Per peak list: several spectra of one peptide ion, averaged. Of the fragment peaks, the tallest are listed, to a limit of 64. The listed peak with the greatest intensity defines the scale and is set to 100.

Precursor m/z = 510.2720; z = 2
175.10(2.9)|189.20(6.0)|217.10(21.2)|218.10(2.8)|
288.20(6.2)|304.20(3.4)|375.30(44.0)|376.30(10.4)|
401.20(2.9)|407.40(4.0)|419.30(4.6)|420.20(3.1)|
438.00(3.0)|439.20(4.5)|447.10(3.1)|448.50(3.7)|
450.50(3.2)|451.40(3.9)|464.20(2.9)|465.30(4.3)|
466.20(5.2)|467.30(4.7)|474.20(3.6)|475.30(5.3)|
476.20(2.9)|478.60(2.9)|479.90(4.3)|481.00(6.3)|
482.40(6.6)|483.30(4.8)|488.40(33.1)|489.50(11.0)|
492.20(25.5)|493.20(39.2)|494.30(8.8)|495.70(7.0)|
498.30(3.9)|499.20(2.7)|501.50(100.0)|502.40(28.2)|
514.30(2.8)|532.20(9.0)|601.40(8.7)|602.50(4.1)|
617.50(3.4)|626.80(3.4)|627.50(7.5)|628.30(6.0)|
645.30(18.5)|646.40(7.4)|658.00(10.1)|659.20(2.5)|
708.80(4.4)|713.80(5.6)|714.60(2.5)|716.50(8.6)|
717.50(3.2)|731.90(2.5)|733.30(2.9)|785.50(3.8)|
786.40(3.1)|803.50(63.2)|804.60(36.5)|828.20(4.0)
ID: SESDLLSIR (99%)
Modified residues: none | Molecular formula: C42H74N12O17 | Calculated mass: 1018.5295 Da | Share of listed intensity explained: 61% | Residues the ladder does not order: S1-E2
Ions assigned: {"175.10": "y1", "189.20": "a2", "217.10": "b2", "288.20": "y2", "304.20": "b3", "375.30": "y3", "376.30": "y3 M+1", "401.20": "b4-H2O", "419.30": "b4", "488.40": "y4", "489.50": "y4 M+1", "501.50": "prec-H2O++", "514.30": "b5-H2O", "532.20": "b5", "601.40": "y5", "602.50": "y5 M+1", "645.30": "b6", "646.40": "b6 M+1", "716.50": "y6", "717.50": "y6 M+1", "785.50": "y7-H2O", "803.50": "y7", "804.60": "y7 M+1"}

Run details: Species sampled: Rattus norvegicus. These are CID spectra. The fragment scans are low resolution (about ±0.5 m/z).